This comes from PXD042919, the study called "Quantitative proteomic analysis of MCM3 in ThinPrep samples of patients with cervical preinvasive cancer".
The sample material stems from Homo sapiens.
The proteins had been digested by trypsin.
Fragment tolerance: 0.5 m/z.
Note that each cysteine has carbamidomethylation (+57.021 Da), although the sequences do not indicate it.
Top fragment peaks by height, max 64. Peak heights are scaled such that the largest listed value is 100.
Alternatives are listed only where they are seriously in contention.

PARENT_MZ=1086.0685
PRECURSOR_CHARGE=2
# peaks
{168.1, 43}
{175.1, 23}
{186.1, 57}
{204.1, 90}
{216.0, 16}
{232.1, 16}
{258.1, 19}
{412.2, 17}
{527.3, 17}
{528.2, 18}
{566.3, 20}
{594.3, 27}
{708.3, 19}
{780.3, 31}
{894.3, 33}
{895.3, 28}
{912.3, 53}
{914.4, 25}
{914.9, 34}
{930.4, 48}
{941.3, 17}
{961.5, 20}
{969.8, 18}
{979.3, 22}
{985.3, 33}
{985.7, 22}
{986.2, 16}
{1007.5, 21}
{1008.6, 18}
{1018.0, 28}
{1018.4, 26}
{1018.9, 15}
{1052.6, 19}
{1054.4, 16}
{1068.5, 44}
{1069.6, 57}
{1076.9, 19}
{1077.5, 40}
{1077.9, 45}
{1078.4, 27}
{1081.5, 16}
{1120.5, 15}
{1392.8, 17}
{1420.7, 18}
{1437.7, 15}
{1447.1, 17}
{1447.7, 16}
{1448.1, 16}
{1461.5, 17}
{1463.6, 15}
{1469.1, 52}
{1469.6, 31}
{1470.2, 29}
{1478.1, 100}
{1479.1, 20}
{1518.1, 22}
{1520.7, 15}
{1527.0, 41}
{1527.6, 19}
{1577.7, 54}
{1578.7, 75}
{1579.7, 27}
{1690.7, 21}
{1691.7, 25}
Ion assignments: 175.1: y1; 232.1: y2; 780.3: y6; 894.3: y7; 1007.5: y8; 1120.5: y9; 1463.6: y12; 1520.7: y13; 1577.7: y14; 1690.7: y15; 914.9: y16 2+; 216.0: b2; 594.3: b5; 708.3: b7; 566.3: a5; 1076.9: prec-H2O 2+; 1077.9: prec-NH3 2+; 1691.7: y15 iso1
Candidates:
#1 SKQHLGGSQQLLNYKQEGR (almost certain, 99%)
Molecular formula: C92H151N31O30
Calculated mass: 2170.1243 Da
Precursor mass error: -0.9 ppm
Bond coverage: 12 of 18
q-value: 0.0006
Protein match: Semenogelin-2 (SEMG2, Q02383)
Position in protein: 96-114
Taxon: Homo sapiens
Measured neutral mass: 2170.122 Da
Residues the ladder does not order: S1-K2, S8-Q10, Y14-E17